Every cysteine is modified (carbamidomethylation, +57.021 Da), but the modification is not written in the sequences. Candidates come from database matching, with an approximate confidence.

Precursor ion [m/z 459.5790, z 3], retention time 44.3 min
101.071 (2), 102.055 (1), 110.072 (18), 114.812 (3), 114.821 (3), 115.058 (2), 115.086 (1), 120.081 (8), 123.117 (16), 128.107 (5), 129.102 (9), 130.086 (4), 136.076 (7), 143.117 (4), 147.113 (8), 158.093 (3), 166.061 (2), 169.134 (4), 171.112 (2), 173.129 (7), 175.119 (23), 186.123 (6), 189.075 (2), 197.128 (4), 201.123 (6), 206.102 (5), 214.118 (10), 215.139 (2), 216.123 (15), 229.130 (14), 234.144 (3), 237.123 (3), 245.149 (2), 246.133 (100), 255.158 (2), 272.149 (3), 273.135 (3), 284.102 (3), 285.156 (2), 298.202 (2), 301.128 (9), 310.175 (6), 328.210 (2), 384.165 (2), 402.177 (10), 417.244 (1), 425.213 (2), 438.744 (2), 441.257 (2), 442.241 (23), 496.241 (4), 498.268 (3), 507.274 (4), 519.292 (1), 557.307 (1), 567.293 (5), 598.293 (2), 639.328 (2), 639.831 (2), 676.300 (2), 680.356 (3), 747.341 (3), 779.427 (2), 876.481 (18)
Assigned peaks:
- y1, 147.11
- y2, 310.18
- y7, 779.43
- y8, 876.48
- y8++, 438.74
- y9++, 507.27
- y11++, 639.33
- b2, 201.12
- b5, 598.29
- y1-H2O, 129.10
- y1-NH3, 130.09
- y9-H2O++, 498.27
- a2, 173.13
- TYH-H2O internal, 384.17
- TYH internal, 402.18
- imm H, 110.07
- imm Y, 136.08
- y11++ M+1, 639.83
Candidate: VTYHPLIAGDYK (confidence 0.99)
Chemical formula: C65H97N15O18 | Mass error: +1.1 ppm | Bond coverage: 7 of 11 | Residues whose order the peaks leave open: L6-D10

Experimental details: Enzymatic digestion was performed using trypsin. Fragment spectra were generated by HCD and measured on Q Exactive HF-X.